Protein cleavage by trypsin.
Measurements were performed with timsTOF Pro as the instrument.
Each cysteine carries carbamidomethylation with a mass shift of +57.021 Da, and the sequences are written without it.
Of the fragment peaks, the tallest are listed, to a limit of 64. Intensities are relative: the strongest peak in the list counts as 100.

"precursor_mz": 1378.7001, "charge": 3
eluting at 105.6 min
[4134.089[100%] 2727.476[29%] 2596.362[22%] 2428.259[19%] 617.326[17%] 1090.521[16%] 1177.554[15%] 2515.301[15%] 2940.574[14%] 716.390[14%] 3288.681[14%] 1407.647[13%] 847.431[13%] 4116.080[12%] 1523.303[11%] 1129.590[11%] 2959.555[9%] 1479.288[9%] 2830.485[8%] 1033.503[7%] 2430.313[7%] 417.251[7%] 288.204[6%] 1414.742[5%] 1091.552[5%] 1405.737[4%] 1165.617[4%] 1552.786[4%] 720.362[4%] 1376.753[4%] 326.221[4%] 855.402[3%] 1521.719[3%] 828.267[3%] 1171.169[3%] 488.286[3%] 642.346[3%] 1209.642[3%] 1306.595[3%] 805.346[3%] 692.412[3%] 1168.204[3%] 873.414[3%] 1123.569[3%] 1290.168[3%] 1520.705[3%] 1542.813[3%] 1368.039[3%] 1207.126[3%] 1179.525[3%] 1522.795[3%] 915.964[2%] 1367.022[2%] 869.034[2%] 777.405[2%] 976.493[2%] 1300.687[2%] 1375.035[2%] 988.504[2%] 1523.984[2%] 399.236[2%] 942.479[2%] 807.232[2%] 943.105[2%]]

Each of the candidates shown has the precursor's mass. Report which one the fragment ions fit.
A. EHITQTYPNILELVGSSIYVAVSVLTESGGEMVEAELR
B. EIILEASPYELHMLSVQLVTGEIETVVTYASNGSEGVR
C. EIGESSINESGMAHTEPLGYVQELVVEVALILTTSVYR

A - EHITQTYPNILELVGSSIYVAVSVLTESGGEMVEAELR. b and y ion matches: 24 for A, 1 for B and 0 for C.

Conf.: 99%
Assignments:
ion	m/z
y2	288.204
y3	417.251
y4	488.286
y5	617.326
y6	716.390
y7	847.431
y8	976.493
y9	1033.503
y10	1090.521
y11	1177.554
y12	1306.595
y13	1407.647
y14	1520.705
y19²⁺	988.504
b7	873.414
b12²⁺	720.362
b13	1552.786
b20²⁺	1129.590
b22	2428.259
b23	2515.301
b25	2727.476
b26²⁺	1414.742
b27²⁺	1479.288
b28²⁺	1522.795
y3-H2O	399.236
b7-H2O	855.402
b24-H2O	2596.362
b26-H2O²⁺	1405.737
b27-NH3	2940.574
b29-NH3²⁺	1542.813
p	4134.089
y14 13C	1521.719